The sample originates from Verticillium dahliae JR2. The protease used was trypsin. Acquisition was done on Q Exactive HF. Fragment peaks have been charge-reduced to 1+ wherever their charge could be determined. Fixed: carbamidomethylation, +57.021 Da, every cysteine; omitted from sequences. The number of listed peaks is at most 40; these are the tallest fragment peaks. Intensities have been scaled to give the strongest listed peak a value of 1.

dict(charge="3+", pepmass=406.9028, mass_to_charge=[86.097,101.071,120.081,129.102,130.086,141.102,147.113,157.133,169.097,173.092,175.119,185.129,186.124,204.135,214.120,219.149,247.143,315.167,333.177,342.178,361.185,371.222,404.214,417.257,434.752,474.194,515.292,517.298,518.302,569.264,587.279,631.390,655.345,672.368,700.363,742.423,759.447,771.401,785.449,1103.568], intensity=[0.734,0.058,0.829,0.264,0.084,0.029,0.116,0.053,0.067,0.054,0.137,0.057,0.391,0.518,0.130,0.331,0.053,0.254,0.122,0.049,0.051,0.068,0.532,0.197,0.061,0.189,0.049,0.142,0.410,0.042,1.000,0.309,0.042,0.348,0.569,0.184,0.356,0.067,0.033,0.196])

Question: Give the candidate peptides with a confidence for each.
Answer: FVNVQLTGGKR
Assignment confidence: 0.99
Other possibilities: n/a

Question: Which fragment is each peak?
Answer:
- immonium F, 120.081
- immonium L/I, 86.097
- y5, 518.302
- y7, 759.447
- a2, 219.149
- y6, 631.390
- y4, 417.257
- y7-NH3, 742.423
- y1, 175.119
- y7-H2O++, 371.222
- immonium Q, 101.071
- b2, 247.143
- b3, 361.185
- int. NVQ, 342.178

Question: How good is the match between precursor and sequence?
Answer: Taking 406.9033 as the calculated m/z, the error equals -1.2 ppm.